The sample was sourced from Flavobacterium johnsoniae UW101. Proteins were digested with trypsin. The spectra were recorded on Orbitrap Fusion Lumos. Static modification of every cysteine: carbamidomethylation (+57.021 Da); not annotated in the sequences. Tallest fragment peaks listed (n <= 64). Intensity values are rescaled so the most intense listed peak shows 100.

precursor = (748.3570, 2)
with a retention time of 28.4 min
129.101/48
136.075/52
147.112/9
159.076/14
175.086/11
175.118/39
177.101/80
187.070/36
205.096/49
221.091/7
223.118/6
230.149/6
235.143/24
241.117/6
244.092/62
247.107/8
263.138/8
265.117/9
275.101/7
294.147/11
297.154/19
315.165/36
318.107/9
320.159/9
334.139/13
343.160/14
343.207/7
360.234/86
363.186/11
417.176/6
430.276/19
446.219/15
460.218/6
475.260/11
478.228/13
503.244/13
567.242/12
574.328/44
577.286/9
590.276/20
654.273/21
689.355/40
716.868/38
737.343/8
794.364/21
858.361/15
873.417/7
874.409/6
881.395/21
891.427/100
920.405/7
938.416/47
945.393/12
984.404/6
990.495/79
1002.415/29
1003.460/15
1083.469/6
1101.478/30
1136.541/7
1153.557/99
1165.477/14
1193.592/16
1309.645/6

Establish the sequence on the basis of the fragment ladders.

The precursor is at m/z 748.3570, its charge is 2+, and its neutral mass is 1494.699 Da.

y ions: C-terminus first, starting mass water plus a proton (19.018):
y1 175.118: +156.100 = R
y3 360.234: +185.116 = a gap that could be G + K
y4 475.260: +115.026 = D
y5 574.328: +99.068 = V
y6 689.355: +115.027 = D
y 891.427: +202.072 = a gap that could be A + M, or D + S
y 990.495: +99.068 = V
y 1153.557: +163.062 = Y
y 1309.645: +156.088 = a gap that could be R, or G + V
Delta (MH+ - last y): 186.06 = a gap that could be W, or A + D, or E + G

Take a proton (1.007) as the start and read the b series from the N-terminus:
b 187.070: +186.063 = a gap that could be W, or A + D, or E + G
b 244.092: +57.022 = G
b 343.160: +99.068 = V

What the steps support is {186.063}GVYV{202.072}DVD{185.116}R; they leave the rest open.

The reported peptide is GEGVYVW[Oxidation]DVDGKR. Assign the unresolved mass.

Gap 186.063 -> GE (186.064)
Gap 202.072 -> W[Oxidation] (202.074)
Gap 185.116 -> GK (185.116)
The peptide's calculated mass is 1494.710 Da.

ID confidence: 90%
What each peak is:
mz,ion
175.118,y1
360.234,y3
475.260,y4
574.328,y5
689.355,y6
891.427,y7
446.219,y7^2
990.495,y8
1153.557,y9
577.286,y9^2
1309.645,y11
187.070,b2
244.092,b3
343.160,b4
343.207,y3-17
873.417,y7-18
874.409,y7-17
1136.541,y9-17
159.076,a2
315.165,a4
235.143,internal VY-28
263.138,internal VY
318.107,internal W[Oxidation]D
320.159,internal GVY
417.176,internal VW[Oxidation]D
136.075,Imm-Y